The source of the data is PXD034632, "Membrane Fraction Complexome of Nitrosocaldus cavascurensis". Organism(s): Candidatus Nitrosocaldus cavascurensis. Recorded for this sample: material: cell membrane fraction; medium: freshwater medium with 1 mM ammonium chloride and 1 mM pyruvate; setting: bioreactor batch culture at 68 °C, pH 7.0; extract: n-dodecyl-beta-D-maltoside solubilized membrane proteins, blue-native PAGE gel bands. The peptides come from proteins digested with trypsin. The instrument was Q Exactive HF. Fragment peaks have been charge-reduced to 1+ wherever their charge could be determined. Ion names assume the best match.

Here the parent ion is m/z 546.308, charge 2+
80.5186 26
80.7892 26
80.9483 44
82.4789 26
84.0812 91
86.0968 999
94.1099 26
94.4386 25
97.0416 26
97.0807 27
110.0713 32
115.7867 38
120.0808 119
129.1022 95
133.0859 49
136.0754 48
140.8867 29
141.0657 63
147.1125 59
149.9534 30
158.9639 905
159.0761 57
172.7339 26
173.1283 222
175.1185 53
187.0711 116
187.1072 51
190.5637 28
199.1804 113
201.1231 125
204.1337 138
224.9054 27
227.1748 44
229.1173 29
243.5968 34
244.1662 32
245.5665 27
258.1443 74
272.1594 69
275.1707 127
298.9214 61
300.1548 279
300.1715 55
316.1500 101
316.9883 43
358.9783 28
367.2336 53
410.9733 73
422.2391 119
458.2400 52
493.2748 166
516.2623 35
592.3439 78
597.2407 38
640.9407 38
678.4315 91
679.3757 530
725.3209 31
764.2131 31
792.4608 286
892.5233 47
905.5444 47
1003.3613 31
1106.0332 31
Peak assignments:
147.1125 y1 +K
204.1337 y2 +G
275.1707 y3 +A
422.2391 y4 +F
493.2748 y5 +A
592.3439 y6 +V
679.3757 y7 +S
792.4608 y8 +L
905.5444 y9 +L
187.0711 b2 +AD
300.1548 b3 +L
129.1022 y1-H2O
187.1072 y2-NH3
258.1443 y3-NH3
159.0761 a2
272.1594 a3
173.1283 int LS-CO
199.1804 int LL-CO
201.1231 int LS
227.1748 int LL
229.1173 int DL
84.0812 K-NH3 immonium
86.0968 L/I immonium
120.0808 F immonium
Top hit: ADLLSVAFAGK (near certain)
Mods: none
Elemental formula: C50H82N12O15
Monoisotopic mass: 1090.6023 Da
Cleavages seen: 9 of 10
Source protein: Component of SufBCD complex (sufB, A0A2K5AP58)
Protein positions: 312-322
Species: Candidatus Nitrosocaldus
Precursor neutral mass: 1090.601 Da
Order not shown by the fragments: A1-D2